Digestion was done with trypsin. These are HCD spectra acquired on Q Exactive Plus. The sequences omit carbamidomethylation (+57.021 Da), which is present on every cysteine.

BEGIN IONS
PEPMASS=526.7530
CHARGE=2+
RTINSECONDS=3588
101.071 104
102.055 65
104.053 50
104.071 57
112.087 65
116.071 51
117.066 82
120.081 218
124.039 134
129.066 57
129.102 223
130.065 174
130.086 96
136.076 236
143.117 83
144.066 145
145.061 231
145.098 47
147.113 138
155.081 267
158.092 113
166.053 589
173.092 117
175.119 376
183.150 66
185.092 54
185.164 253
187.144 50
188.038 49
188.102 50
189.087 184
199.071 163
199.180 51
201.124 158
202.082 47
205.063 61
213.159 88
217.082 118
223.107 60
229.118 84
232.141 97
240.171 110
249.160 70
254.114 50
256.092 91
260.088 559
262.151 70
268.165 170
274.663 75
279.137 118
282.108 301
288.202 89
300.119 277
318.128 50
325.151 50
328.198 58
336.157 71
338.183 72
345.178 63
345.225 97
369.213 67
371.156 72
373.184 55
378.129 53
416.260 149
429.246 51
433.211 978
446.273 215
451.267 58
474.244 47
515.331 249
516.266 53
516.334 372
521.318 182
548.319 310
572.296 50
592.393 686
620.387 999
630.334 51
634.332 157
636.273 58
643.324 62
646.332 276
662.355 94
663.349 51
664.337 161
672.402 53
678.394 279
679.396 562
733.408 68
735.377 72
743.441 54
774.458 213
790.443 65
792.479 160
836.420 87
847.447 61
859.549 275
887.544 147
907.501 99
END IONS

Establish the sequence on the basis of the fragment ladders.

With m/z 526.7530 and charge 2+, the precursor has a neutral mass of 1051.491 Da.

y series, C-terminal residue first, counted from water plus a proton (19.018):
y1 175.119: +156.101 = R
y2 232.141: +57.022 = G
y3 345.225: +113.084 = L/I
y4 446.273: +101.048 = T
y 664.337: +218.064 = possibly A + M(+15.99), or M + S
y 735.377: +71.040 = A
y 836.420: +101.043 = T
Last y -> MH+ (whole peptide): 216.08 = possibly D + T, or E + S

Series: b; read from: N-terminus; start: a proton (1.007):
b2 217.082: +216.075 = possibly D + T, or E + S
b3 318.128: +101.046 = T

Sequence with mass gaps: (216.075 Da)TA(218.064 Da)TLGR. L is written for L/I.

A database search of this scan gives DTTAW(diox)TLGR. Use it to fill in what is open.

216.075 Da is DT, whose residues add up to 216.075.
218.064 Da is W(diox), whose residues add up to 218.069.
Calculated mass 1051.493 Da; observed 1051.491 Da.

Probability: 0.90
Identified fragments:
112.09,immonium R-NH3
158.09,y1-NH3
175.12,y1
189.09,a2
199.07,b2-H2O
217.08,b2
232.14,y2
300.12,b3-H2O
318.13,b3
328.20,y3-NH3
345.23,y3
371.16,b4-H2O
429.25,y4-NH3
446.27,y4
646.33,y5-H2O
664.34,y5
735.38,y6
836.42,y7